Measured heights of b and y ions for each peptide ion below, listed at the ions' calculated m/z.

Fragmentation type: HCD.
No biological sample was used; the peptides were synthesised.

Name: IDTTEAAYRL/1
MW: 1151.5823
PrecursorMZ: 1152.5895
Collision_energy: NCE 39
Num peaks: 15
229.12 34 b2
288.20 12 y2
330.17 17 b3
431.21 5 b4
451.27 9 y3
522.30 8 y4
560.26 8 b5
593.34 35 y5
631.29 8 b6
702.33 4 b7
722.38 5 y6
823.43 5 y7
924.48 55 y8
1021.49 10 b9
1039.51 100 y9

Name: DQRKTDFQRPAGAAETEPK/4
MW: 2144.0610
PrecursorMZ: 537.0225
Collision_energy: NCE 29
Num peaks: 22
147.11 7 y1
244.17 100 y2
315.17 7 b5(2+)
372.69 29 b6(2+)
373.19 7 y7(2+)
474.26 14 y4
491.25 14 b13(3+)
514.93 14 b14(3+)
528.29 14 b4
557.94 29 b15(3+)
591.63 14 b16(3+)
603.30 14 y5
627.83 7 y12(2+)
634.64 14 b17(3+)
674.34 14 y6
700.86 7 b12(2+)
701.36 36 y13(2+)
736.37 21 b13(2+)
758.87 14 y14(2+)
771.89 21 b14(2+)
836.41 29 b15(2+)
886.94 14 b16(2+)

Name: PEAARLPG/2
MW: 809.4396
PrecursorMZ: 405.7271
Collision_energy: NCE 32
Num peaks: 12
173.09 16 y2
227.10 17 b2
263.14 4 b5(2+)
286.18 3 y3
298.14 3 b3
319.68 1 b6(2+)
442.28 3 y4
513.31 17 y5
525.28 5 b5
584.35 89 y6
638.36 3 b6
713.39 100 y7